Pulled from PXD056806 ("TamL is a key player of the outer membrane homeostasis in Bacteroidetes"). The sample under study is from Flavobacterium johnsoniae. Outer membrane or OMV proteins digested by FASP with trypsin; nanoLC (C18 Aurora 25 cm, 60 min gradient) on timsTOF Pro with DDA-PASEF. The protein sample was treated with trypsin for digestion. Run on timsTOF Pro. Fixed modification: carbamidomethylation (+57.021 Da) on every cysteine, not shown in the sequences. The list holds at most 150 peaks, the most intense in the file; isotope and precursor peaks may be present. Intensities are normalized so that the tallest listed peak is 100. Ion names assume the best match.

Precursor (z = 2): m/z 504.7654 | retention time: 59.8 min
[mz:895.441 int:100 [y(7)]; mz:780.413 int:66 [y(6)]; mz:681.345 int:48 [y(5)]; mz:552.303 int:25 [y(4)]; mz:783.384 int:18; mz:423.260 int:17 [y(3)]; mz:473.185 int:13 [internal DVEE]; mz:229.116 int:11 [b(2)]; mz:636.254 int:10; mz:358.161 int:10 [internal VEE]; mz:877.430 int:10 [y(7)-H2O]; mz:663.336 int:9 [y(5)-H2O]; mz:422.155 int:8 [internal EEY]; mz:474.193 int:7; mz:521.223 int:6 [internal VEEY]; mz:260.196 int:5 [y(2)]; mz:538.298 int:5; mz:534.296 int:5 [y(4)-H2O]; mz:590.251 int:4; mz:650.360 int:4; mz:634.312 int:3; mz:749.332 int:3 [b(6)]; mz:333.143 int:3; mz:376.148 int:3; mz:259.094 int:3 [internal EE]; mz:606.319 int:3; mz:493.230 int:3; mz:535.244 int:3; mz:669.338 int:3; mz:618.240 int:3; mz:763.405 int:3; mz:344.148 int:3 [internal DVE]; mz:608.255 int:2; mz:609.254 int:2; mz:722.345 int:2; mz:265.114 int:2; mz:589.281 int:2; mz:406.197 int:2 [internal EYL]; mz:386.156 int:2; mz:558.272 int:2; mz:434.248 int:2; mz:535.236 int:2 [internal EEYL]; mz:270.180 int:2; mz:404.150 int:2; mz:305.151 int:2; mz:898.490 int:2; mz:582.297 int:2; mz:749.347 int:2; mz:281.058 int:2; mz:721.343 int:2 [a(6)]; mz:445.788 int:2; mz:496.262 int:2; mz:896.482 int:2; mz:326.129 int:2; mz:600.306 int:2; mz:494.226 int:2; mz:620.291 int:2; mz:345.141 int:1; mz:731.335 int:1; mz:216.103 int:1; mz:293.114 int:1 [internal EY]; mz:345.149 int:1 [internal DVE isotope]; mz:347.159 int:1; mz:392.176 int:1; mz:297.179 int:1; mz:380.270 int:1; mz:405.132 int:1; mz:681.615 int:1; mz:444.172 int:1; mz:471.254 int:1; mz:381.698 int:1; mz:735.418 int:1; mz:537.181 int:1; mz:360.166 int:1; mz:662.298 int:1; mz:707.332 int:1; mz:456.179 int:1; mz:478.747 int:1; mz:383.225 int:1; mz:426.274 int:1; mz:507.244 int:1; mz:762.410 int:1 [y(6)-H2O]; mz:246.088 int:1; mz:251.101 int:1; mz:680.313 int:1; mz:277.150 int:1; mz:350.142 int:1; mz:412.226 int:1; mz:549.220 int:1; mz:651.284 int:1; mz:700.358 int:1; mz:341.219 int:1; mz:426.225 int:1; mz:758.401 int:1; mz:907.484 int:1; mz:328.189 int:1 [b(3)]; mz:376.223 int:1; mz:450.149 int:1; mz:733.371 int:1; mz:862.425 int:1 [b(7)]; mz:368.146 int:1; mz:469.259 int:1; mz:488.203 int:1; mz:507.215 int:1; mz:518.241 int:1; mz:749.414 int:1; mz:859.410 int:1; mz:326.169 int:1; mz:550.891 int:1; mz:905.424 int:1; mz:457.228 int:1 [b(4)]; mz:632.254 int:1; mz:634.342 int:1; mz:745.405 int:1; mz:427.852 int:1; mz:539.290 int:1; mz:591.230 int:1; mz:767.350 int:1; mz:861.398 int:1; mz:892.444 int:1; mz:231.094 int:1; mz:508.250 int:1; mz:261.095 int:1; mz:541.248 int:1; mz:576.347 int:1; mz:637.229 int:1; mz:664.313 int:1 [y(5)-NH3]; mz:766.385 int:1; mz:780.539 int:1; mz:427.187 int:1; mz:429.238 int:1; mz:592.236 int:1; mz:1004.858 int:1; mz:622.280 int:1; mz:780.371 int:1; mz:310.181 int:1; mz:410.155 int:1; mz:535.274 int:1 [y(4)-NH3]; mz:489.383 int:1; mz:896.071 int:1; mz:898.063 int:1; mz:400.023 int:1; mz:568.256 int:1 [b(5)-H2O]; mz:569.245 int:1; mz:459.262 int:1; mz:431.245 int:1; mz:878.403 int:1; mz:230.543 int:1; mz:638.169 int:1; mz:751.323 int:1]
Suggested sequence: IDVEEYLK [firm, 99%]
PTMs: none; Molecular formula: C46H73N9O16; Theoretical neutral mass: 1007.5175 Da; Mass error: -1.3 ppm; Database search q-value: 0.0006; Stretches of unproven order: none